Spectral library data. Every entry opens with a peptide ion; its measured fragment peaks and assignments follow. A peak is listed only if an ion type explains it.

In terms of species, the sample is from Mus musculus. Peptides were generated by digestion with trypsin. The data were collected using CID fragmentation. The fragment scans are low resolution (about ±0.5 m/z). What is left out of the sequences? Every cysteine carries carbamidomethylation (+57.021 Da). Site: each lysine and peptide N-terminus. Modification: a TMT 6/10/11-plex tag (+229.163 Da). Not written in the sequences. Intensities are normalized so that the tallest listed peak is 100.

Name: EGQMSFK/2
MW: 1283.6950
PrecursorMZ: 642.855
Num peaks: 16
331.2 18 a1
359.1 32 b1
376.2 28 y1
416.3 14 b2
516.3 9 a3
523.2 25 y2
544.3 57 b3
610.4 69 y3
633.6 96 prec-H2O^2
675.2 42 b4
741.2 45 y4
742.3 8 y4 iso1
762.1 26 b5
869.2 16 y5
909.3 19 b6
926.6 100 y6
Certainty: 99%

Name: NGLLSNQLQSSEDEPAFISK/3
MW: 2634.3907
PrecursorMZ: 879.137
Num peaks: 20
376.3 23 y1
463.2 46 y2
464.3 14 y2 iso1
576.3 33 y3
577.4 6 y3 iso1
627.2 13 b4
643.2 8 b10^2
723.3 11 y4
863.9 17 b14-H2O^2
891.4 40 y6
892.4 20 y6 iso1
956.4 14 b7
957.3 25 b16^2
1030.4 25 b17^2
1087.5 100 b18^2
1131.0 51 b19^2
1197.5 10 b9
1198.5 9 b9 iso1
1744.6 15 b14
1745.7 18 b14 iso1
Certainty: 99%